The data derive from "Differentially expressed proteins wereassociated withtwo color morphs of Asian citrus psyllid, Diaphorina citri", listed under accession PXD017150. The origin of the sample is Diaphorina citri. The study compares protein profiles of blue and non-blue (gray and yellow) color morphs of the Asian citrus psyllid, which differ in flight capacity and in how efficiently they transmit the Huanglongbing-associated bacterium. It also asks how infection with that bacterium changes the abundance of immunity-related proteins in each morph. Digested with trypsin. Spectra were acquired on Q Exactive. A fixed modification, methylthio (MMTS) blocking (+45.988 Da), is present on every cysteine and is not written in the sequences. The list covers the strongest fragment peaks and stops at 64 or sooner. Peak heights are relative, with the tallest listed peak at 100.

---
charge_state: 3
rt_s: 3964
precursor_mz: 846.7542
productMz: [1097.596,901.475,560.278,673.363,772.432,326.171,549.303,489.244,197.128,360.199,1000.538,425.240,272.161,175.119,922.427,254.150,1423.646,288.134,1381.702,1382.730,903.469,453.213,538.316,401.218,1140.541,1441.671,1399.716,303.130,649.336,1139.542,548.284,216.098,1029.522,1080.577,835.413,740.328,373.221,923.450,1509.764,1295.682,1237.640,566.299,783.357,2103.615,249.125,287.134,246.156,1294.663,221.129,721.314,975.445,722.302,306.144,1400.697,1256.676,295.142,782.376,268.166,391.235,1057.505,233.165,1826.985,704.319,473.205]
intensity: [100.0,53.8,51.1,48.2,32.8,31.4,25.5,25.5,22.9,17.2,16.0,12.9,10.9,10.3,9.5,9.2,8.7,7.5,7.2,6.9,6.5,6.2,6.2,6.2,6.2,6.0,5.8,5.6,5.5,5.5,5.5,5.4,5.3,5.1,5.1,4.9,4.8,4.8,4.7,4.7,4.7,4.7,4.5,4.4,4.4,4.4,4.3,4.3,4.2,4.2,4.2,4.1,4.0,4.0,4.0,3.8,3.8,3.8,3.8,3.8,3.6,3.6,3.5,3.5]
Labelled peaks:
y(1) +R 175.119
y(2) +A 246.156
y(3) +N 360.199
y(4) +E 489.244
y(5) +A 560.278
y(6) +L 673.363
y(7) +V 772.432
y(8) +E 901.475
y(9) +V 1000.538
y(10) +P 1097.596
y(10)(2+) 549.303
y(14) 1399.716
b(3) +IGT 272.161
b(5) +FF 566.299
b(7) +TD 782.376
b(11) 1139.542
b(15) 1441.671
y(10)-NH3 1080.577
y(12)-H2O 1237.640
y(13)-H2O 1294.663
y(14)-H2O 1381.702
y(15)-H2O 1509.764
b(3)-H2O 254.150
b(4)-H2O 401.218
b(5)-H2O 548.284
b(6)-H2O 649.336
b(9)-H2O 922.427
b(15)-H2O 1423.646
internal-PV 197.128
internal-QS 216.098
internal-TF-CO 221.129
internal-TF 249.125
internal-SAQ 287.134
internal-GTF-H2O 288.134
internal-FF 295.142
internal-SGGT 303.130
internal-GTF 306.144
internal-PVE 326.171
internal-PVEV 425.240
internal-GTFF 453.213
b(11)+i 1140.541
Candidates, best first:
  IGTFFTDASAQSGGTPVEVLAENAR, 99%
Modifications: none; Elemental formula: C110H172N30O39; Intensity explained: 85%; Cleavages seen: 14 of 24; Organism: Diaphorina citri; Precursor neutral mass: 2537.241 Da; Residues the ladder does not order: I1-T3, T6-D7, A8-Q11, S12-T15